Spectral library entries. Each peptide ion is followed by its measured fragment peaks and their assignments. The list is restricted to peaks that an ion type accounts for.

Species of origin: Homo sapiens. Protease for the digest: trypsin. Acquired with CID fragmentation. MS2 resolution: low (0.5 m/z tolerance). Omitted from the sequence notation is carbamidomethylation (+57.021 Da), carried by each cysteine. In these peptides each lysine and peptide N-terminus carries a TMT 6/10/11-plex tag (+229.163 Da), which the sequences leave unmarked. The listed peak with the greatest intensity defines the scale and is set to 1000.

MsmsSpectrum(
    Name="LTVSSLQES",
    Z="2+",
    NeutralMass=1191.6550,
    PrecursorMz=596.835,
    peaks=[(217.11, 119, "y2-H2O"), (235.16, 92, "y2"), (345.21, 73, "y3-H2O"), (363.21, 113, "y3"), (543.36, 128, "b3"), (563.32, 50, "y5"), (588.00, 1000, "p-H2O 2+"), (630.29, 84, "b4"), (650.13, 82, "y6"), (651.11, 35, "y6 13C"), (717.38, 103, "b5"), (718.38, 27, "b5 13C"), (830.44, 370, "b6"), (831.44, 113, "b6 13C"), (958.67, 480, "b7"), (959.79, 111, "b7 13C")]
)
Confidence: very strong, 99%